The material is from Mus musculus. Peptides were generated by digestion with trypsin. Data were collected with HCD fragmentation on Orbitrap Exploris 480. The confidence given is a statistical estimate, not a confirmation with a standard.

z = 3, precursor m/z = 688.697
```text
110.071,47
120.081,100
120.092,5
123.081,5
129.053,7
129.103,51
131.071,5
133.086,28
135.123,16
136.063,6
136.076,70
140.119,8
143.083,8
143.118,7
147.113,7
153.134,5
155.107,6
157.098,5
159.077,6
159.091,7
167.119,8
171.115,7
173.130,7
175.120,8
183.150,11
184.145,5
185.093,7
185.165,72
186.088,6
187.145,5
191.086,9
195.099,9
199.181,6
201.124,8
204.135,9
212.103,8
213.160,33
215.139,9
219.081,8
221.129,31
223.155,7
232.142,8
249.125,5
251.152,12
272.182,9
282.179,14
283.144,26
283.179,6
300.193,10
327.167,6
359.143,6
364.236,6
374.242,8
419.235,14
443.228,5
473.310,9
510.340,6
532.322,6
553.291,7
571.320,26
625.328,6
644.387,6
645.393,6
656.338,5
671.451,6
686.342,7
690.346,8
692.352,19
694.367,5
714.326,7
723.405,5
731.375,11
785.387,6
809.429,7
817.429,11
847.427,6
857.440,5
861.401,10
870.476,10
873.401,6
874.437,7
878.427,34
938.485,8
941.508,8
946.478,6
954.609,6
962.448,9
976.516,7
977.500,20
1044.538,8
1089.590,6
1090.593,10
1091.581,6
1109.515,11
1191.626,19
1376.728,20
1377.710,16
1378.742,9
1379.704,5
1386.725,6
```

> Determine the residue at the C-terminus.
E (glutamate).

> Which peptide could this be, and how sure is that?
* VLSMTGVGQTLVWC(+57.02)LHK(+6.02)E 99%

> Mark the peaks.
282.179 y2 | 419.235 y3 | 532.322 y4 | 692.352 y5 | 878.427 y6 | 977.500 y7 | 1090.593 y8 | 1191.626 y9 | 1376.728 y11 | 817.429 y14^2 | 213.160 b2 | 300.193 b3 | 861.401 y6-NH3 | 874.437 y15-NH3^2 | 185.165 a2 | 110.071 imm H | 159.091 imm W

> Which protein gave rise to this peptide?
GTP cyclohydrolase 1 feedback regulatory protein (Gchfr, P99025), residues 67 to 84.

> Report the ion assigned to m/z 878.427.
m/z 878.427 is identified as y6, representing the last 6 residues (WCLHKE), charge 1+.

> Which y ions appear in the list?
y2, y3, y4, y5, y6, y7, y8, y9, y11 and y14.

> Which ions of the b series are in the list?
b2 and b3.